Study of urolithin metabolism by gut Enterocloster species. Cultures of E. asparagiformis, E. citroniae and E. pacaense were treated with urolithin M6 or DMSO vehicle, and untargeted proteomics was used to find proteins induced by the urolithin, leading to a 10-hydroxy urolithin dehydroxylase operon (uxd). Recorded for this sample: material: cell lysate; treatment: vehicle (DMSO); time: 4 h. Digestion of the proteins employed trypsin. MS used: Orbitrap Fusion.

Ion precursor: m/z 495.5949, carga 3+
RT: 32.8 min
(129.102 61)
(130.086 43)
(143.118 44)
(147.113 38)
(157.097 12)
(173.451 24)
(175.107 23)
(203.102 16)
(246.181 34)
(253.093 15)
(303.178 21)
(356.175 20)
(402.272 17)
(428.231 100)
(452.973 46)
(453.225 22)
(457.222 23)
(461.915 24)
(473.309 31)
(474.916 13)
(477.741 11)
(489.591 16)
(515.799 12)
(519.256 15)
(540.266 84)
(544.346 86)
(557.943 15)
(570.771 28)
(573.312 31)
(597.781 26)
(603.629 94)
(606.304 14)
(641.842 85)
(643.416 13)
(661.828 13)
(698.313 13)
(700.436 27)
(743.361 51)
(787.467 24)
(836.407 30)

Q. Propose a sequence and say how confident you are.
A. TTHDDKSGVAAGVVK (firm)

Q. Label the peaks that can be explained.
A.
147.113  y1+
246.181  y2+
402.272  y4+
473.309  y5+
544.346  y6+
643.416  y7+
700.436  y8+
787.467  y9+
515.799  y11++
573.312  y12++
641.842  y13++
428.231  y13+++
461.915  y14+++
203.102  b2+
698.313  b6+
570.771  b12++
129.102  y1-H2O+
130.086  y1-NH3+
175.107  a2+
489.591  precursor-H2O+++
157.097  internal GV
253.093  internal HD